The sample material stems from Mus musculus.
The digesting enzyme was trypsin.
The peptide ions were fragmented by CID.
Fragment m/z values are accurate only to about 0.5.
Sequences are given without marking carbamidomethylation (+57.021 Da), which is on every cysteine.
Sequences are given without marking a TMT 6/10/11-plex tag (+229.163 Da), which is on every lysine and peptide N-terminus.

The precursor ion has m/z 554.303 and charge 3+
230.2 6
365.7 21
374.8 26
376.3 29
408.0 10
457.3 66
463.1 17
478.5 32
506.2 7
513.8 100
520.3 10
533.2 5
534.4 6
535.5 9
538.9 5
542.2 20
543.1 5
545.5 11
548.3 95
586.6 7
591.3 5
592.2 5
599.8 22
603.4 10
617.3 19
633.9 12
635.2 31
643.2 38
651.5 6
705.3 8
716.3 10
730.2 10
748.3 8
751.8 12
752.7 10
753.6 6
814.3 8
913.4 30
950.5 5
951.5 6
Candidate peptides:
#1 SGNYYVLN[Deamidated]GSK: very high
PTMs: deamidation on N8
Cleavages seen: 7 of 10
Protein match: Short/branched chain specific acyl-CoA dehydrogenase, mitochondrial (Acadsb, Q9DBL1)
Location: 195-205
Species: Mus musculus
Neutral mass: 1659.887 Da
Residues the ladder does not order: S1-Y4
Ion assignments:
230.2 6 ?
365.7 21 y5-H2O^2
374.8 26 y5^2
376.3 29 y1
408.0 10 b5^2
457.3 66 b6^2
463.1 17 y2
478.5 32 ?
506.2 7 y7^2
513.8 100 b7^2
520.3 10 y3
533.2 5 ?
534.4 6 ?
535.5 9 ?
538.9 5 ?
542.2 20 ?
543.1 5 ?
545.5 11 ?
548.3 95 p-H2O^3
586.6 7 ?
591.3 5 ?
592.2 5 ?
599.8 22 b9^2
603.4 10 ?
617.3 19 y4-H2O
633.9 12 ?
635.2 31 y4
643.2 38 b10^2
651.5 6 b4
705.3 8 ?
716.3 10 ?
730.2 10 ?
748.3 8 y5
751.8 12 ?
752.7 10 ?
753.6 6 ?
814.3 8 b5
913.4 30 b6
950.5 5 ?
951.5 6 ?